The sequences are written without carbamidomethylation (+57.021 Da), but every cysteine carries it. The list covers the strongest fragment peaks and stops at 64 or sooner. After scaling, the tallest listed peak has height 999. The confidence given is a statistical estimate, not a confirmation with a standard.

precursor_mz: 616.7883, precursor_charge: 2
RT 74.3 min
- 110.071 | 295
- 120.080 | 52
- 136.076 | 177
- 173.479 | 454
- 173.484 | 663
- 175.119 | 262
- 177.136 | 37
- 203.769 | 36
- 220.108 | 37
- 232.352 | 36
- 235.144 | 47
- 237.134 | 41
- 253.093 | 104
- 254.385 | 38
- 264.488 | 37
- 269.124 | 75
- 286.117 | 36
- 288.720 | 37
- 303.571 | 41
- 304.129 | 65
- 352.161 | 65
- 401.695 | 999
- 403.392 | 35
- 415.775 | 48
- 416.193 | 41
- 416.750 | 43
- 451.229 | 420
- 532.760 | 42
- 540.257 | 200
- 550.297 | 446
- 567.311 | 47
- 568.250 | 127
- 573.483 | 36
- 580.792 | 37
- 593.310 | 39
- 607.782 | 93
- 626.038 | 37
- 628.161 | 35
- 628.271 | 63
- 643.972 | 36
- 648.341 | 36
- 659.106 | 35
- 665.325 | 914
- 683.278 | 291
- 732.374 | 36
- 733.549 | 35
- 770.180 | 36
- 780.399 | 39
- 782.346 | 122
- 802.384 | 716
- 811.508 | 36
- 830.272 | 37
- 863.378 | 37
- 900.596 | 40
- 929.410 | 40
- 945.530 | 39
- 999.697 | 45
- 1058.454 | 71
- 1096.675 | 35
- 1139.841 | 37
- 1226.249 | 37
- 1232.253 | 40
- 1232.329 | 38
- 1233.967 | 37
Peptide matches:
  (pyro)-QGYVHDVFER [99%]
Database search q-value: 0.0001; Source protein: FAD-binding FR-type domain-containing protein (CHLRE_01g000350v5, A0A2K3E4N1); Location: 364-373; Neutral mass: 1231.562 Da; Residues the ladder does not order: Q1-G2, Y3-V4
Ions assigned:
y6++ 401.70
y5 665.33
y6 802.38
y4 550.30
y3 451.23
imm. H 110.07
b6 683.28
y1 175.12
a5 540.26
imm. Y 136.08
b5 568.25
b7 782.35
HD internal 253.09
prec-H2O++ 607.78
b9 1058.45
a3 304.13
VHD internal 352.16
imm. F 120.08
y8++ 532.76
VH internal 237.13
b8 929.41

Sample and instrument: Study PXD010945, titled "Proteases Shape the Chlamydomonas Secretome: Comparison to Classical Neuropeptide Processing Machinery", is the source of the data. The sample was prepared from Chlamydomonas reinhardtii. Sample details: material: soluble secretome of mating gametes; extract: SDS-PAGE gel slice, tryptic digest. Protease for the digest: trypsin. Note that the data were acquired on Orbitrap Fusion with HCD fragmentation.